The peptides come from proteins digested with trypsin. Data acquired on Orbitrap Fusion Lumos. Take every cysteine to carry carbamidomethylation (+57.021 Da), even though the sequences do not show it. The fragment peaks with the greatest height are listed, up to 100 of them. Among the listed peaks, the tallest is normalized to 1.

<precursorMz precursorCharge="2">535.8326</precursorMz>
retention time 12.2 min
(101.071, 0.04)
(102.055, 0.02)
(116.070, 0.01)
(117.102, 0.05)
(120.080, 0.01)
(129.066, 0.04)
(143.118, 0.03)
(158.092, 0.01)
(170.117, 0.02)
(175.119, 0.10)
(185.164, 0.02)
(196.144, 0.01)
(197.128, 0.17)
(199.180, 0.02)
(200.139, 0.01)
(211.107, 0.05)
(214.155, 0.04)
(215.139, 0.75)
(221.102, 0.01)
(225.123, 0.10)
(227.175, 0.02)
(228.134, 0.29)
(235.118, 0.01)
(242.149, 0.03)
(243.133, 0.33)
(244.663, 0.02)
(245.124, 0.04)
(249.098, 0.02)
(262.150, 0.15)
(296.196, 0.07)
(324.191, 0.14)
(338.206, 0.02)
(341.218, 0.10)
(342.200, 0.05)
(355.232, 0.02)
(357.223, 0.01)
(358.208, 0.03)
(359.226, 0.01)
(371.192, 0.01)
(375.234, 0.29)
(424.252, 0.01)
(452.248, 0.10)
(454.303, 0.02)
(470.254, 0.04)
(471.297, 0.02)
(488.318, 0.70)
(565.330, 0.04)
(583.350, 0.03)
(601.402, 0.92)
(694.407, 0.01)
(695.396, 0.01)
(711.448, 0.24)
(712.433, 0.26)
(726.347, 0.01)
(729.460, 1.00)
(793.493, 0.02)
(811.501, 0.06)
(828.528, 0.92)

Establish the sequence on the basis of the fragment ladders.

The precursor ion at m/z 535.8326 carries charge 2+, so its neutral mass is 1069.651 Da.

y series | from C-terminus | start H2O + H+ (19.018):
y1 175.119: +156.101 = R
y2 262.150: +87.031 = S
y3 375.234: +113.084 = L/I
y4 488.318: +113.084 = L/I
y5 601.402: +113.084 = L/I
y6 729.460: +128.058 = Q
y7 828.528: +99.068 = V
From the end of the y ladder to the whole peptide (MH+): 242.13 = possibly E + L/I, or K + N (order not shown)

b ions read from the N-terminal end; the starting point is a proton (1.007):
b2 243.133: +242.126 = possibly E + L/I, or K + N (order not shown)
b3 342.200: +99.067 = V
b5 583.350: +241.150 = possibly L/I + Q (order not shown)

Partial sequence: <242.126>VQLLLSR. L stands for leucine or isoleucine, which have the same mass.

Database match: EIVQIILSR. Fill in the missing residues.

EI accounts for the 242.126 gap (calc. 242.127).
Calculated mass 1069.650 Da; observed 1069.651 Da.

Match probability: 99%
What each peak is:
101.071	immonium Q
102.055	a1+
158.092	y1-NH3+
175.119	y1+
199.180	II-CO internal
200.139	VQ-CO internal
214.155	QI-CO internal
215.139	a2+
225.123	b2-H2O+
227.175	II internal
228.134	VQ internal
242.149	QI internal
243.133	b2+
244.663	y4++
245.124	y2-NH3+
262.150	y2+
324.191	b3-H2O+
341.218	IVQ internal
342.200	b3+
355.232	QII internal
357.223	y3-H2O+
358.208	y3-NH3+
375.234	y3+
452.248	b4-H2O+
454.303	IVQI internal
488.318	y4+
565.330	b5-H2O+
583.350	b5+
601.402	y5+
711.448	y6-H2O+
712.433	y6-NH3+
729.460	y6+
811.501	y7-NH3+
828.528	y7+